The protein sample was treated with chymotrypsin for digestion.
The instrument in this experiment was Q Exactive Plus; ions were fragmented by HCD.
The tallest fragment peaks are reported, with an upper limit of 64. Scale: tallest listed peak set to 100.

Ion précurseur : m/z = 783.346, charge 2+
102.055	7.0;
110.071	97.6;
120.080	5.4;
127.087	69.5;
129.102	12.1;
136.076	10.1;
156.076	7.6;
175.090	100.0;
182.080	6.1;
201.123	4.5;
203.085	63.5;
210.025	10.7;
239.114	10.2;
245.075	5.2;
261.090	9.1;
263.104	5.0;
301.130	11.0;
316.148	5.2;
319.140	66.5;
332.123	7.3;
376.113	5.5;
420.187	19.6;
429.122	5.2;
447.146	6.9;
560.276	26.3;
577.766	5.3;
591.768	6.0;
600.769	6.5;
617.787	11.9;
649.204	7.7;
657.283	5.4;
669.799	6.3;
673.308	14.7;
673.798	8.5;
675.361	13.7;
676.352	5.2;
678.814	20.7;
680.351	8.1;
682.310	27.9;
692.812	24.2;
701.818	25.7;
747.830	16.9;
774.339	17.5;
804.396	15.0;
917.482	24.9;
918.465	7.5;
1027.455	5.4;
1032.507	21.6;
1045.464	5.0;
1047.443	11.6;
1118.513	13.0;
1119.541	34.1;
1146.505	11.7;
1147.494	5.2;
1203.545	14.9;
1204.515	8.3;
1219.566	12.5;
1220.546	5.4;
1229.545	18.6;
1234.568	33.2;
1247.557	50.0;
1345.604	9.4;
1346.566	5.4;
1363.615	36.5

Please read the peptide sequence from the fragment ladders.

The neutral mass of the precursor (m/z 783.346, 2+) is 1564.677 Da.

y series from the C-terminal end, starting value H2O + H+ (19.018):
y1 182.080: +163.062 = Y
y2 319.140: +137.060 = H
y3 420.187: +101.047 = T
y5 675.361: +255.174 = possibly R + V
y6 804.396: +129.035 = E
y7 917.482: +113.086 = L/I
y8 1032.507: +115.025 = D
y9 1119.541: +87.034 = S
y10 1234.568: +115.027 = D
y11 1363.615: +129.047 = E
Delta mass, final y ion to intact peptide (MH+): 202.07 = possibly A + M, or D + S

b series, reading in from the N-terminus, initial value a proton (1.007):
b2 203.085: +202.078 = possibly A + M, or D + S, or T + T
b3 332.123: +129.038 = E
b? 649.204: +317.081 = an unread stretch
b? 1047.443: +398.239 = an unread stretch
b? 1146.505: +99.062 = V
b? 1247.557: +101.052 = T
Between the last b ion and the whole peptide (MH+ - H2O): 300.12 = possibly H + Y, or N + W

Between the cleavages of b 1047.443 and y 675.361, by the precursor mass: 156.11 = R

These singly charged ions give only part of the sequence: [gap 202.078]EDSDLERVTHY. L is written for L/I.

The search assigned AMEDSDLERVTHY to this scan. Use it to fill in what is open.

- AM: calculated 202.078, observed 202.078
Peptide mass: 1564.683 Da (calculated).

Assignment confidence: confident
Annotation:
102.055  immonium E
110.071  immonium H
136.076  immonium Y
175.090  a2
182.080  y1
201.123  int(VT)
203.085  b2
239.114  int(TH)
245.075  int(ED)
261.090  int(ME)
301.130  y2-H2O
316.148  int(SDL)
319.140  y2
332.123  b3
420.187  y3
560.276  y9++
617.787  y10++
649.204  b6
673.308  y11-H2O++
673.798  y11-NH3++
675.361  y5
682.310  y11++
692.812  b12++
747.830  y12++
774.339  p-H2O++
804.396  y6
917.482  y7
1032.507  y8
1047.443  b9
1118.513  a10
1119.541  y9
1146.505  b10
1219.566  a11
1229.545  b11-H2O
1234.568  y10
1247.557  b11
1345.604  y11-H2O
1363.615  y11